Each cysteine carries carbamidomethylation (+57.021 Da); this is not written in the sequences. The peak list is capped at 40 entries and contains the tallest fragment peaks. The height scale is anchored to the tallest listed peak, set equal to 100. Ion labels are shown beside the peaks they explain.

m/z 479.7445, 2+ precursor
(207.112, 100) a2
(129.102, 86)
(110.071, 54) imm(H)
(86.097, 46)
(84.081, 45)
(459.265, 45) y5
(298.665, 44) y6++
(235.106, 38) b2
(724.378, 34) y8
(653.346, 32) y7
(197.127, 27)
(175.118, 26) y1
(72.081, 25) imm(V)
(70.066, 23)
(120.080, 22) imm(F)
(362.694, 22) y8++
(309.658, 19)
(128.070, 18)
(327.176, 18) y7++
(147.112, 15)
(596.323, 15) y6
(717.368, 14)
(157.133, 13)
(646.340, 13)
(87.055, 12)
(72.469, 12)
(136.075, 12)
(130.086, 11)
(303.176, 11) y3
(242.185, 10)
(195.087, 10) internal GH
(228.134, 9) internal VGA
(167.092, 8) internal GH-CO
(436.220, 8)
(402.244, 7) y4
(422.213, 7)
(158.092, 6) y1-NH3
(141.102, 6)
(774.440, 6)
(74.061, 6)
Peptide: SFAGHGVGAR (prob. 99%)
Calculated mass: 957.4781 Da; Error: -3.8 ppm; Matched intensity: 56%; Bonds covered: 7 of 9; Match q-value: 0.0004; Protein match: Putative HTH-type transcriptional regulator, rrf2 family (NITMOv2_0333, A0A0K2G719); Protein positions: 91-100; Taxon: Nitrospira moscoviensis

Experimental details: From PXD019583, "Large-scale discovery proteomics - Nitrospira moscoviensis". The biological material was derived from Nitrospira moscoviensis. Conditions of this sample: run type: fraction series; strain: M-1; genome: NZ_CP011801.1; material: cells; medium: NOB mineral salts medium with nitrite; setting: membrane bioreactor, steady state; extract: soluble protein fraction, high pH reversed-phase fractionated; fraction: high pH fraction 3. The proteins had been digested by trypsin. Spectra from Q Exactive.